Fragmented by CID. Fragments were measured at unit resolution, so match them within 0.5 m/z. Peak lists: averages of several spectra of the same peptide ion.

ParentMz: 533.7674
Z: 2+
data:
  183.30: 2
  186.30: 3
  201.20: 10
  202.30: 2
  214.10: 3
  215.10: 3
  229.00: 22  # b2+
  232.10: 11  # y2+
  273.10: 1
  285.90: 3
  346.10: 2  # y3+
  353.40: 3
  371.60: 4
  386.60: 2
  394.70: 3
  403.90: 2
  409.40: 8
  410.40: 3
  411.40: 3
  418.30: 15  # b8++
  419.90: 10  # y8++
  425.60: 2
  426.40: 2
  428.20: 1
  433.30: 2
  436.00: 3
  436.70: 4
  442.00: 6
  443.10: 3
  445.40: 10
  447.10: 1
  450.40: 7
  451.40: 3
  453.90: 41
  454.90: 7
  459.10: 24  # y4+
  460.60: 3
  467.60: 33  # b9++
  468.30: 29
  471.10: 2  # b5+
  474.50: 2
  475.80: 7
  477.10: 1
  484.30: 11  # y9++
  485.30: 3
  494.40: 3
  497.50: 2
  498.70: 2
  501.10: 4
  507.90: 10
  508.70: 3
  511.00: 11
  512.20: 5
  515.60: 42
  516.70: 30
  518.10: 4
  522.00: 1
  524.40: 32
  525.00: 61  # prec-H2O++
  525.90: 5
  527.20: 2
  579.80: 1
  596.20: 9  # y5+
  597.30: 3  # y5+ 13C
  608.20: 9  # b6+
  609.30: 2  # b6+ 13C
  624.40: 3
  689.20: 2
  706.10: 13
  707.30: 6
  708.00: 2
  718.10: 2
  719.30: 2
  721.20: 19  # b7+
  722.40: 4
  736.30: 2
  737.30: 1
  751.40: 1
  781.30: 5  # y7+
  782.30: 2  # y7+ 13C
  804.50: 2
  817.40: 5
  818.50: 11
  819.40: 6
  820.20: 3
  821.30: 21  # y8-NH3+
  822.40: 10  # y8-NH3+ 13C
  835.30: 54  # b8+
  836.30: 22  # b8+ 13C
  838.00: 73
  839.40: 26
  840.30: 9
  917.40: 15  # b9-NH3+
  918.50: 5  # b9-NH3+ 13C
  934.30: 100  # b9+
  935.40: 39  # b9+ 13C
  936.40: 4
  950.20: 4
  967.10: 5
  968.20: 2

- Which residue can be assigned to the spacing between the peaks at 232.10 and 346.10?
  Peak-to-peak difference 114.00; matches asparagine (N), residue mass 114.04.

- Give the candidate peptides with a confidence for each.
  VEGGQHLNVN
ID confidence: 0.99
Other contenders: -

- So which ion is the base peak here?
  m/z 934.30 is identified as b9+, representing the first 9 residues (VEGGQHLNV), charge 1+.

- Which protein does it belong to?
  Autonomous glycyl radical cofactor (grcA, P68066), residues 67 to 76; number of other genes with the same peptide: 1.

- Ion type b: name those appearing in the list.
  b2, b5, b6, b7, b8 and b9.